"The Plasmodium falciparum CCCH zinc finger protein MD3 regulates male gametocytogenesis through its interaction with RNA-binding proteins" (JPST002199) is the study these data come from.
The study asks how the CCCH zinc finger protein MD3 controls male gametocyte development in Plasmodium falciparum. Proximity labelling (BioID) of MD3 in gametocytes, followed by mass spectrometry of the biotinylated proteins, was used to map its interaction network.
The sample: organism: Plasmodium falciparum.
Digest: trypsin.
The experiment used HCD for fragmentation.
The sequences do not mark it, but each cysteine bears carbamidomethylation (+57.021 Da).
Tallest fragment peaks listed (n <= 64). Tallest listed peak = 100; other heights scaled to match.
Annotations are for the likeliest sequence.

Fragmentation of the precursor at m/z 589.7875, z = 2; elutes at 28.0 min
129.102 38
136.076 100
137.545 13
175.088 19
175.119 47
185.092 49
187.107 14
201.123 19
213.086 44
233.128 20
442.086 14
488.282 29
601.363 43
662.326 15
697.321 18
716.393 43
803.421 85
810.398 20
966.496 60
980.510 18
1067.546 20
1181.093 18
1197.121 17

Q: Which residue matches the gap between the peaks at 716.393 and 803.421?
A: The interval measures 87.028 and matches serine (S), residue mass 87.032.

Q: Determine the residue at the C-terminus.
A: Arginine (R).

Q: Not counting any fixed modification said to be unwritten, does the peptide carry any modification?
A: No, nothing to report.

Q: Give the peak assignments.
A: {"imm. Y": 136.076, "y1": 175.119, "a2": 185.092, "b2": 213.086, "y4": 488.282, "y5": 601.363, "y6": 716.393, "y7": 803.421, "y8": 966.496}

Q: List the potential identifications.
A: DPYSDIALER
Confidence in the match: very strong, 99%

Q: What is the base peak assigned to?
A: The peak at m/z 136.076 is assigned to imm. Y, which represents the immonium ion of tyrosine.

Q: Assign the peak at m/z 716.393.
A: Peak m/z 716.393 -> y6: the last 6 residues (DIALER), charge 1+.

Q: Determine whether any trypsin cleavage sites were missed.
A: Missed cleavages: none.